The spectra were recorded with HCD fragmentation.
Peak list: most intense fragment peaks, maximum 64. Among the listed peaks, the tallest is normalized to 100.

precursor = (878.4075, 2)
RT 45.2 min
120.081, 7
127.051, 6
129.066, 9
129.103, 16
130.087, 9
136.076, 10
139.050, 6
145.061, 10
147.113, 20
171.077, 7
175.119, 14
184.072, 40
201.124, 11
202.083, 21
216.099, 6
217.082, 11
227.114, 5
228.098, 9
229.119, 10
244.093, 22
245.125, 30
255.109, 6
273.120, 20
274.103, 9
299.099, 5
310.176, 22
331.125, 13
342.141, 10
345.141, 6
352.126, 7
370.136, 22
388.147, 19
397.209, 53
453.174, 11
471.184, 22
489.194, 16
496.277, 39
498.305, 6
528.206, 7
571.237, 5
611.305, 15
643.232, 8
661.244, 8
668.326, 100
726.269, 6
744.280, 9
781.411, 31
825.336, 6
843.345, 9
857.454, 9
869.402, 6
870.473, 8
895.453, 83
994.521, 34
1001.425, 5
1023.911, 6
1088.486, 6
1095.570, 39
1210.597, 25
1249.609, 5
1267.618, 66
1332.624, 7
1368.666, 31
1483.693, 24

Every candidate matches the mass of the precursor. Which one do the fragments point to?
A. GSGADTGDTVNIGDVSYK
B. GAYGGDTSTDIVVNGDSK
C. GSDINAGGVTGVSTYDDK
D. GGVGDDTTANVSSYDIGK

A, i.e. GSGADTGDTVNIGDVSYK. Matching the b and y ions to the spectrum gives 21 for A, 2 for B, 2 for C and 1 for D.

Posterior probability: 99%
Fragment assignments: b2-H2O = 127.051 | GA internal = 129.066 | y1-H2O = 129.103 | y1-NH3 = 130.087 | immonium Y = 136.076 | b2 = 145.061 | y1 = 147.113 | b3-H2O = 184.072 | TV internal = 201.124 | b3 = 202.083 | SGA internal = 216.099 | DT internal = 217.082 | GAD internal = 244.093 | a4 = 245.125 | b4-H2O = 255.109 | b4 = 273.120 | DTG internal = 274.103 | y2 = 310.176 | SGAD internal = 331.125 | GADT internal = 345.141 | b5-H2O = 370.136 | b5 = 388.147 | y3 = 397.209 | b6-H2O = 471.184 | b6 = 489.194 | y4 = 496.277 | b7-H2O = 528.206 | y5 = 611.305 | b8-H2O = 643.232 | b8 = 661.244 | y6 = 668.326 | b9-H2O = 744.280 | y7 = 781.411 | b10-H2O = 843.345 | parent-H2O(2+) = 869.402 | y8 = 895.453 | y9 = 994.521 | b12 = 1088.486 | y10 = 1095.570 | y11 = 1210.597 | y12-H2O = 1249.609 | y12 = 1267.618 | y13 = 1368.666 | y14 = 1483.693